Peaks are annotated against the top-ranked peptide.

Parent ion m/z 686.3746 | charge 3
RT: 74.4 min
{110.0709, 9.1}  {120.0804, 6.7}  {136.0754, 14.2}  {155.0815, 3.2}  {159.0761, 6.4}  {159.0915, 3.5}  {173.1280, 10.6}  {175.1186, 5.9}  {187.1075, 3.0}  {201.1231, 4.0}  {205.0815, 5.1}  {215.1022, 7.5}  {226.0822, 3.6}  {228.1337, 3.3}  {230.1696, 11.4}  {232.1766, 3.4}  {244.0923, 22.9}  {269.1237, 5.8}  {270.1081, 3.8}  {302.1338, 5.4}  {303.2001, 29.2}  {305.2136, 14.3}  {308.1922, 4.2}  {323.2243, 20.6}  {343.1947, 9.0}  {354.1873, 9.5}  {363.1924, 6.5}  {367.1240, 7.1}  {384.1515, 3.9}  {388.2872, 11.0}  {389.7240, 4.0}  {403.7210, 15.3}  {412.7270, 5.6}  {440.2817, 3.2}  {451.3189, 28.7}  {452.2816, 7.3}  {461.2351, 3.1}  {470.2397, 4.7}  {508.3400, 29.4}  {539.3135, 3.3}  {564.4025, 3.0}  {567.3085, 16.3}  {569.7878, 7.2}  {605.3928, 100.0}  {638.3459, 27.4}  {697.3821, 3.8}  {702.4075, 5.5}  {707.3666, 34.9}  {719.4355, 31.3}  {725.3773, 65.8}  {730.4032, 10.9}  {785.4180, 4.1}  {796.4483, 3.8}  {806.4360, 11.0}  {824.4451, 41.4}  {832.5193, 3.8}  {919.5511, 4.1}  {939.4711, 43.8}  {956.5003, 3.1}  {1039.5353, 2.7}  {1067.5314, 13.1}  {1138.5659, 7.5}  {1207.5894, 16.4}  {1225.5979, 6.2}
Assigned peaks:
y(3) 605.3928
b(4) 725.3773
b(6) 939.4711
b(5) 824.4451
b(4)-H2O 707.3666
y(4) 719.4355
y(2) 508.3400
y(3)++ 303.2001
y(1) 451.3189
b(3) 638.3459
int. DQ 244.0923
b(9)-H2O 1207.5894
b(2) 567.3085
intact tag 305.2136
b(7) 1067.5314
b(5)-H2O 806.4360
int. SI-CO 173.1280
b(8) 1138.5659
int. VD 215.1022
b(1) 452.2816
imm(F) 120.0804
int. AS 159.0761
b(9) 1225.5979
int. NPG 269.1237
y(4)-NH3 702.4075
int. SVD 302.1338
y(6) 919.5511
int. SI 201.1231
y(5) 832.5193
a(4) 697.3821
a(5) 796.4483
a(2) 539.3135
int. IN 228.1337
int. PG 155.0815
int. SV 187.1075
a(7) 1039.5353
Candidate peptides: {"(+304.21)-FDASVDQASINPGK(+304.21)": 0.99}
Share of listed intensity explained: 76%
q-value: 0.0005
Protein match: Hexokinase-3 (HK3, P52790)
Stretches of unproven order: none

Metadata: Material from Homo sapiens was analysed. Protease for the digest: trypsin. Tandem mass spectra were obtained on Orbitrap Exploris 480 by means of HCD fragmentation.